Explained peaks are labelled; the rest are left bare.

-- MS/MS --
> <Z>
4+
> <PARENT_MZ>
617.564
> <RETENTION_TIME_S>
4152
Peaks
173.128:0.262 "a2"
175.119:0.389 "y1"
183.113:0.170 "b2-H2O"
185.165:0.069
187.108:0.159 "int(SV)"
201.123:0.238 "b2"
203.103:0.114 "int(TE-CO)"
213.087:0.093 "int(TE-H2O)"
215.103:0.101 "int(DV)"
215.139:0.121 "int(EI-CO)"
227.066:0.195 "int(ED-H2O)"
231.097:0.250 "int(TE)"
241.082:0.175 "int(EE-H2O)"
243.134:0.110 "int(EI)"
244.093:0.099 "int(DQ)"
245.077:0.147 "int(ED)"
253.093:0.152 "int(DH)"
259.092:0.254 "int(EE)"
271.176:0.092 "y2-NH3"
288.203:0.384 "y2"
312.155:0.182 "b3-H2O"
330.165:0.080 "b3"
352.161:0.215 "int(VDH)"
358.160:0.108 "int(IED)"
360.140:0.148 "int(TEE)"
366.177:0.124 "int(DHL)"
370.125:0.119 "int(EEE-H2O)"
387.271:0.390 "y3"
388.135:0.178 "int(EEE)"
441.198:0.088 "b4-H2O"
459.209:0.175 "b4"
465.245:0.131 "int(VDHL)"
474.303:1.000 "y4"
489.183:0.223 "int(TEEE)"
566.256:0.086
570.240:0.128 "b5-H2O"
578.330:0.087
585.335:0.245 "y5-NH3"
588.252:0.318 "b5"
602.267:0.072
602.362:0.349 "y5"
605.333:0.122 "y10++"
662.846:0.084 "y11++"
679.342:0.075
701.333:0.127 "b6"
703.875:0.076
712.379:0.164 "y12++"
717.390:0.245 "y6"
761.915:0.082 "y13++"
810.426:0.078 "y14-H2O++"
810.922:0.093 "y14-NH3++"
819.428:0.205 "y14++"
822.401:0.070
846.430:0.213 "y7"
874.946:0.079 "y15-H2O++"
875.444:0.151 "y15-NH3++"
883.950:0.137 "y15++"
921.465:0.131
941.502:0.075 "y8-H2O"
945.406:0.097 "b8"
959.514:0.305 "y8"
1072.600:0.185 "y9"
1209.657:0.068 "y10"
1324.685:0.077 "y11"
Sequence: VTEEEIEDVVDHLLEDQSVIR
Certainty: secure
Elemental formula: C105H171N27O41
Monoisotopic mass: 2466.2126 Da
Backbone bonds with an ion: 19 of 20
Source protein: Trigger factor (tig, B5Y8Q5)
Location: 130-150
Organism: Coprothermobacter proteolyticus
Precursor neutral mass: 2466.227 Da
Order not fixed by the main ion series: V1-T2

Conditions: Experimental condition: organism: SEM1b microbial consortium (Ruminiclostridium thermocellum, Coprothermobacter proteolyticus, Methanothermobacter thermautotrophicus and others); material: cells from culture; medium: spruce cellulose medium; time: 23 h. Digestion protease: trypsin. Fragmentation by HCD; spectra measured on Q Exactive.